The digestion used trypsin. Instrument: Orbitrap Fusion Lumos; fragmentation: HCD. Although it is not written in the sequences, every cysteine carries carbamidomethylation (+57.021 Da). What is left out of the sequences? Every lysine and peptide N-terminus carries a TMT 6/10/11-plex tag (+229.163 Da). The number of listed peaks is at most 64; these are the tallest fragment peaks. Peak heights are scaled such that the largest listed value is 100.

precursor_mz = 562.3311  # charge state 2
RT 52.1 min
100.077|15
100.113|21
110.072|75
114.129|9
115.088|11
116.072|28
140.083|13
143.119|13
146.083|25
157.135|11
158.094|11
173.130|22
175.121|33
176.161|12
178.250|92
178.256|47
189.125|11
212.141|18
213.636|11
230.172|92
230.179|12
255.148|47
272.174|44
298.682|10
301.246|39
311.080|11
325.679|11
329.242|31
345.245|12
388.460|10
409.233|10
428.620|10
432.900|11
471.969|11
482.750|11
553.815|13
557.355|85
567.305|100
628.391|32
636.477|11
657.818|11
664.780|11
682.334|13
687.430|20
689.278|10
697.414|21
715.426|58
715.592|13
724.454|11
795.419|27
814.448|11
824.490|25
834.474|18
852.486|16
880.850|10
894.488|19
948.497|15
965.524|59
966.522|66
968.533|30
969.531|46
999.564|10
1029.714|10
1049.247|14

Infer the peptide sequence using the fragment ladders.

The precursor m/z of 562.3311 at charge 2+ translates to a neutral mass of 1122.648 Da.

y series read C-terminus first; origin at water plus a proton (19.018):
y1 175.121: +156.103 = R
y2 272.174: +97.053 = P
y3 409.233: +137.059 = H
y5 567.305: +158.072 = a gap that may be A + S, or G + T (this step gives no order)
y6 682.334: +115.029 = D
y7 795.419: +113.085 = L/I
The whole peptide (MH+) lies 328.24 above the last y ion, matching V with the terminal +229.16

b ladder, starting at 1.007 for a proton, read from the N-terminus:
b1 329.242: +328.235 = V with the terminal +229.16
b3 557.355: +228.113 = a gap that may be D + L/I, or E + V, or M + P (this step gives no order)
b4 628.391: +71.036 = A
b5 715.426: +87.035 = S
b6 852.486: +137.060 = H
What is left from the last b ion to MH+ less water: 253.16 = a gap that may be P + R (this step gives no order)

The match is VLDASHPR (calculated mass 1122.635 Da). The mass differences alone cannot distinguish L from I.

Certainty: near certain
Peak annotations: y5 = 567.31 | cleaved tag = 230.17 | b3 = 557.36 | immonium H = 110.07 | b5 = 715.43 | y2-NH3 = 255.15 | y2 = 272.17 | a1 = 301.25 | y1 = 175.12 | b4 = 628.39 | b1 = 329.24 | y7 = 795.42 | a6 = 824.49 | b5-H2O = 697.41 | a5 = 687.43 | b6-H2O = 834.47 | b6 = 852.49 | precursor-NH3^2+ = 553.82 | y6 = 682.33 | y1-NH3 = 158.09 | y3 = 409.23